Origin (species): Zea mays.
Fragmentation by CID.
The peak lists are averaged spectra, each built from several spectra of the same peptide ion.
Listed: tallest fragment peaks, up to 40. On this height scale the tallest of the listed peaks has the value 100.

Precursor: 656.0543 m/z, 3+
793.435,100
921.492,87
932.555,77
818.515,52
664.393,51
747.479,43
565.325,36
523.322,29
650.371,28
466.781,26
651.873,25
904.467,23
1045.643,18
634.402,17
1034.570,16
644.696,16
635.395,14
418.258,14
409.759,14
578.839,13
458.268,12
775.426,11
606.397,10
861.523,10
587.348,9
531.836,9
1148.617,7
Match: APLRPVLANLQEVFLGTK
P(correct): 99%
Chemical formula: C91H152N24O24
Share of listed intensity explained: 95%
Order taken from the database: A1-V6, L15-K18
Interpreted peaks:
ion	m/z
b8++	409.759
y4	418.258
b9-NH3++	458.268
b9++	466.781
b10++	523.322
y5	565.325
b11-NH3++	578.839
b11++	587.348
a6	606.397
b6	634.402
b6 13C	635.395
p-NH3+++	650.371
b12++	651.873
y6	664.393
b7	747.479
y7-H2O	775.426
y7	793.435
b8	818.515
y8-NH3	904.467
y8	921.492
b9	932.555
y9	1034.570
b10	1045.643
y10	1148.617